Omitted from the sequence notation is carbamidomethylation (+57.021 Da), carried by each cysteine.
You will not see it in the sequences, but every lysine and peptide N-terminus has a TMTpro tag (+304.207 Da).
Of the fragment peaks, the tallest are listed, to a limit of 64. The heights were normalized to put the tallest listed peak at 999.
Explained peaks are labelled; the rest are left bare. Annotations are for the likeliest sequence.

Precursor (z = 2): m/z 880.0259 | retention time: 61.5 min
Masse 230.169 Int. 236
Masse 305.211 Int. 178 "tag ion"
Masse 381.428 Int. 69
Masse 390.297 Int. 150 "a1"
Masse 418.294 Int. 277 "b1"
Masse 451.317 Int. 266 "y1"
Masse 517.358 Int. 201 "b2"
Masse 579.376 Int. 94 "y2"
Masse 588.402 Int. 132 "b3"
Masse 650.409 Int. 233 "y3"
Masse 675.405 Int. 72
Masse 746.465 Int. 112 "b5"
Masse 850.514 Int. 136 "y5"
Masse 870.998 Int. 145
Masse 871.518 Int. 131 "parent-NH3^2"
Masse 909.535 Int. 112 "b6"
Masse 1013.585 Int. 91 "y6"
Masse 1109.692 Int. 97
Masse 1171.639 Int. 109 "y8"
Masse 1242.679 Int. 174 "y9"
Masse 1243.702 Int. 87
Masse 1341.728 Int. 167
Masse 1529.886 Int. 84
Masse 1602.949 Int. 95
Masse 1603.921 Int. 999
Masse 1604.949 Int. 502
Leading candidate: LVASAYSIAQK (99%)
Theoretical neutral mass: 1758.0537 Da
Intensity explained: 48%
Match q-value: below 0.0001
Measured neutral mass: 1758.037 Da
Stretches of unproven order: S4-A5, S7-I8

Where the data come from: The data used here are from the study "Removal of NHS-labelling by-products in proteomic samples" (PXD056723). The study's record names Homo sapiens and Bos taurus. Sample details: strain: Expi293; material: cell line tryptic peptides; treatment: Tris quench. Protein cleavage by trypsin. MS/MS on Orbitrap Ascend, fragmentation by HCD.